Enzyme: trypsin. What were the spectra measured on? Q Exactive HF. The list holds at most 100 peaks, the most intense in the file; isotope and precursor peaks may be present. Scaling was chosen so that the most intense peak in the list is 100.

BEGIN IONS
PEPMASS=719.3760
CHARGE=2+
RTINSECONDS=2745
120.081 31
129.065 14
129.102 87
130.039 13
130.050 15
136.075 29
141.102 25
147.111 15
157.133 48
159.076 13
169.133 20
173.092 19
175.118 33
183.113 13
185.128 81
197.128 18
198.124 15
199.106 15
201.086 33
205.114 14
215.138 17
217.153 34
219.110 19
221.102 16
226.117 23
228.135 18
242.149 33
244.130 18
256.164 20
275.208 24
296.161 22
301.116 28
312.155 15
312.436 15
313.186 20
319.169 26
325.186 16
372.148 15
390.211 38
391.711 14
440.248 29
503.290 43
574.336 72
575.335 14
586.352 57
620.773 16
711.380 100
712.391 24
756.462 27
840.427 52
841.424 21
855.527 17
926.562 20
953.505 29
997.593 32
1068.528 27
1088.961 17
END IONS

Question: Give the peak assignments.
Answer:
a2+: 157.133
y1+: 175.118
b2+: 185.128
internal IAG: 242.149
b3+: 256.164
internal AIAG: 313.186
y3+: 319.169
internal AAND: 372.148
y4+: 390.211
y5+: 503.290
y6+: 574.336
y6+ iso1: 575.335
y7+: 711.380
y8+: 840.427
y8+ iso1: 841.424
y9+: 953.505
y10+: 1068.528

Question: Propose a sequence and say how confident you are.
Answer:
1. IAANDLEHAIAGSR 99%

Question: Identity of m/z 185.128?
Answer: Peak m/z 185.128 -> b2+: the first 2 residues (IA), charge 1+.

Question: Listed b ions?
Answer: b2 and b3.

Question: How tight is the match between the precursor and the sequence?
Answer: Theoretical m/z = 719.3759, thus error = +0.2 ppm.